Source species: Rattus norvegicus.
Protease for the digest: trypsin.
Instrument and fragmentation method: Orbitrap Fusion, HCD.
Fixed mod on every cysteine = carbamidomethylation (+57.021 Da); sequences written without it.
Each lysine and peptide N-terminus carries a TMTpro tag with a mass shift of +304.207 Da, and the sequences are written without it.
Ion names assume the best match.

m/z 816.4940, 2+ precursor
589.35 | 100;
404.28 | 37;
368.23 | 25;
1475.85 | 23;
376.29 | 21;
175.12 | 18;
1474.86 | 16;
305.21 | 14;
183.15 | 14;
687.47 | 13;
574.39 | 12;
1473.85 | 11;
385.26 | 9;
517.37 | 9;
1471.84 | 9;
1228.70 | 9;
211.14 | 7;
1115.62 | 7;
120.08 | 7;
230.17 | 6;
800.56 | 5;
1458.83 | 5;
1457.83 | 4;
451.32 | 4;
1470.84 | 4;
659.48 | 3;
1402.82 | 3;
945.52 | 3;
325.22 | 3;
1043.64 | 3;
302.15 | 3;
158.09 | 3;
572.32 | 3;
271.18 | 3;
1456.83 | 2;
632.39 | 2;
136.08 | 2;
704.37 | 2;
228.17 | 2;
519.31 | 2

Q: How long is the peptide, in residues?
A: Residues: 12.

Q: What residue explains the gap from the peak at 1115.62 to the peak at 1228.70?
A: Gap of 113.08 observed, consistent with residue mass 113.08 for leucine or isoleucine (L/I).

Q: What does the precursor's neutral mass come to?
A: In daltons, 1630.973, from (m/z − 1.00728) × 2.

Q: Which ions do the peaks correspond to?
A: y1 = 175.12, y3 = 385.26, y5 = 589.35, y6 = 704.37, y8 = 945.52, y10 = 1115.62, y11 = 1228.70, b1 = 404.28, b2 = 517.37, b3 = 574.39, b4 = 687.47, b5 = 800.56, b7 = 1043.64, y1-17 = 158.09, y2-17 = 271.18, y3-17 = 368.23, y5-17 = 572.32, a1 = 376.29, a4 = 659.48, int. PI-28 = 183.15, int. PI = 211.14, int. GFP = 302.15, Imm-F = 120.08, cleaved tag = 305.21

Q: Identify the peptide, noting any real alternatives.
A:
#1 VIGILQDGFPIR: almost certain